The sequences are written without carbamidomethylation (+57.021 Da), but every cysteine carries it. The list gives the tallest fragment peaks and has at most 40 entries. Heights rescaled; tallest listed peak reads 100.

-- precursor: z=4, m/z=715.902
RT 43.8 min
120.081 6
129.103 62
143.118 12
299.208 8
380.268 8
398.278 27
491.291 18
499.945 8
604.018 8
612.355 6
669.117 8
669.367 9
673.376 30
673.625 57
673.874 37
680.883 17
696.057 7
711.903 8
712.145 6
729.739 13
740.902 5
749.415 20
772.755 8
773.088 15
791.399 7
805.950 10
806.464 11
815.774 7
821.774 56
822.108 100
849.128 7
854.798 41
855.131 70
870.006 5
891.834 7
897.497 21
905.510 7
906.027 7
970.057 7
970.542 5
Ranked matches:
1. AVKVFETFEAKIHHLETRPAQRPR [0.99]
Modifications: none
Chemical formula: C129H206N40O34
Organism: Homo sapiens
Precursor neutral mass: 2859.579 Da
Residues whose order the peaks leave open: A1-V2, F8-E9, L15-E16, T17-R24
Ions assigned: 822.108 is y20^3 13C, 855.131 is y21^3 13C, 821.774 is y20^3, 854.798 is y21^3, 673.874 is b12-17^2, 673.376 is b12-18^2, 398.278 is b4, 897.497 is y22^3, 749.415 is y12^2, 491.291 is y8^2, 680.883 is y11^2, 773.088 is y19^3 13C, 729.739 is y18^3, 143.118 is a2, 805.950 is y13^2, 299.208 is b3, 772.755 is y19^3, 380.268 is b4-18, 499.945 is y12^3, 604.018 is y15^3, 696.057 is y17^3, 612.355 is y10^2, 120.081 is Imm-F, 740.902 is y12-17^2, 870.006 is y14^2

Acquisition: Species sampled: Homo sapiens. Protein cleavage by trypsin. Peptides were fragmented with HCD.